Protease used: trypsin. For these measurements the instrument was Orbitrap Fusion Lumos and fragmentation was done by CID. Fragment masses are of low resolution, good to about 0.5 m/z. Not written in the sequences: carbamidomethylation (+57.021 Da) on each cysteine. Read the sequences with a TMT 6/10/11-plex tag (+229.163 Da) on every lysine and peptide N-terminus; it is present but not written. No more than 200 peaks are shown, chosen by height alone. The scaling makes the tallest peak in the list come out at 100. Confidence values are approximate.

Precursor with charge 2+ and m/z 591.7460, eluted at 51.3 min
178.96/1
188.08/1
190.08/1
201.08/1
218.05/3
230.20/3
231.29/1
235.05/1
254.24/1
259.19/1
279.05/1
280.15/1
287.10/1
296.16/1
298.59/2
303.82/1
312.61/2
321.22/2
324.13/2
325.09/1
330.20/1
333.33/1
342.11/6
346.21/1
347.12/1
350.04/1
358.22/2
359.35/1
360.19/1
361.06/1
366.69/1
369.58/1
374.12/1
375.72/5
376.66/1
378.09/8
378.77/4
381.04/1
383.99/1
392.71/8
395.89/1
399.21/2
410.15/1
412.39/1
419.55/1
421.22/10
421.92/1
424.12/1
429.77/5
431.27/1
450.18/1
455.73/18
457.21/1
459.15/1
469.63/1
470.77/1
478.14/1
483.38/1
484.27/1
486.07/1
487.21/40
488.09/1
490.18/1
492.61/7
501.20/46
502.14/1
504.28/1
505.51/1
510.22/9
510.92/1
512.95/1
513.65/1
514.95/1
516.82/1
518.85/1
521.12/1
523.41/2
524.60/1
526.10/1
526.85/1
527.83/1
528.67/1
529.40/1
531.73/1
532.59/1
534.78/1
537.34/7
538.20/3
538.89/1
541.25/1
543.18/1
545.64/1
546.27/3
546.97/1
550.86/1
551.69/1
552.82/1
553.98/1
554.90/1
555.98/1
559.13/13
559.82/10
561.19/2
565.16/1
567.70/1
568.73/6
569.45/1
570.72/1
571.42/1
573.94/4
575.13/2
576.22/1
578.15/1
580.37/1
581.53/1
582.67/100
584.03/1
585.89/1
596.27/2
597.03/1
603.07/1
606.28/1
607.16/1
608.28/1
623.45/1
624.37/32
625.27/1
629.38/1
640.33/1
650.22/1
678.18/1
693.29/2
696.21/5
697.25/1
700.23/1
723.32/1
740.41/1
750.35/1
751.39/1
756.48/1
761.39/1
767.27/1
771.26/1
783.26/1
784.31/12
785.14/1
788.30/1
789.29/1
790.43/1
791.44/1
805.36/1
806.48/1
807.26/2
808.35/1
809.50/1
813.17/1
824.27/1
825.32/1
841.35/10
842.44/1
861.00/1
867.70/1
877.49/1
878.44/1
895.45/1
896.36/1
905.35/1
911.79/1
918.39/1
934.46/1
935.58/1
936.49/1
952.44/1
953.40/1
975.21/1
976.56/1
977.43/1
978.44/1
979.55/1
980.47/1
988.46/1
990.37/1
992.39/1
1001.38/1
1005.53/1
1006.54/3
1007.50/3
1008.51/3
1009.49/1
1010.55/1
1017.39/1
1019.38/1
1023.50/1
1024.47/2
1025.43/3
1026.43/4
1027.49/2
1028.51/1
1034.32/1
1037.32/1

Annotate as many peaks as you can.
342.11 [y2], 399.21 [y3], 559.13 [y4], 696.21 [y5], 487.21 [b2], 624.37 [b3], 784.31 [b4], 392.71 [b4++], 841.35 [b5], 421.22 [b5++], 501.20 [b6++], 324.13 [y2-H2O], 596.27 [a3], 582.67 [precursor-H2O++], 488.09 [b2 iso1], 625.27 [b3 iso1], 697.25 [y5 iso1], 785.14 [b4 iso1], 842.44 [b5 iso1]

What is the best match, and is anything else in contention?
QEHCGCY
Assignment confidence: almost certain, 99%

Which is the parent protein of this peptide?
Myosin light chain kinase, smooth muscle (Mylk, D3ZFU9), residues 1345 to 1351.

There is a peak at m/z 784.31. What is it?
mz=784.31; ion=b4; description=the first 4 residues (QEHC), charge 1+

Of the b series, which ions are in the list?
b2, b3, b4, b5 and b6.